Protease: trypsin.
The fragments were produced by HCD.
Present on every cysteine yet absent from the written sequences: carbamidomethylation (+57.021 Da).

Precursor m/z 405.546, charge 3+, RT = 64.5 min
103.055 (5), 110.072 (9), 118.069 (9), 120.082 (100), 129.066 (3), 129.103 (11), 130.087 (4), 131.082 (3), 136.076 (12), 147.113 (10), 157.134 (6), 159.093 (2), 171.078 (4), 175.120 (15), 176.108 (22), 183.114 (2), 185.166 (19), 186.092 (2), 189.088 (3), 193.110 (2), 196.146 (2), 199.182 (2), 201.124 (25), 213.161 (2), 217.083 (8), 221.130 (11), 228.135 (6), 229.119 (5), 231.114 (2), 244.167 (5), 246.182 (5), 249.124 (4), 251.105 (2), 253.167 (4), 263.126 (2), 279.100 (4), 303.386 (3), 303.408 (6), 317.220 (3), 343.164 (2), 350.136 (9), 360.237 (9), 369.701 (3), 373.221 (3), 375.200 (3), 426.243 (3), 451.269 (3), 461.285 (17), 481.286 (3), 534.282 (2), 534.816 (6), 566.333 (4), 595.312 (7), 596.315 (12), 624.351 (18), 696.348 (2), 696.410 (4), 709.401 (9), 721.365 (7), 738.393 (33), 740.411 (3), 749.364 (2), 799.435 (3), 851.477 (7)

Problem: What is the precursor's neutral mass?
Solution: From (m/z − 1.00728) × 3 we get 1213.616 Da.

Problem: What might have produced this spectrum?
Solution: FTDINYTGKR
Confidence: confident, 99%

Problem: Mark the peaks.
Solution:
mz,ion
120.082,imm F
738.393,y6
201.124,int DI-CO
624.351,y5
461.285,y4
175.120,y1
136.076,imm Y
221.130,a2
360.237,y3
217.083,int TD
851.477,y7
721.365,y6-NH3
228.135,int IN
229.119,int DI
249.124,b2
426.243,y7²⁺
369.701,y6²⁺
189.088,int TD-CO
343.164,int DIN
534.282,y9²⁺
231.114,b2-H2O

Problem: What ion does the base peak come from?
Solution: The peak at m/z 120.082 is imm F: the immonium ion of phenylalanine.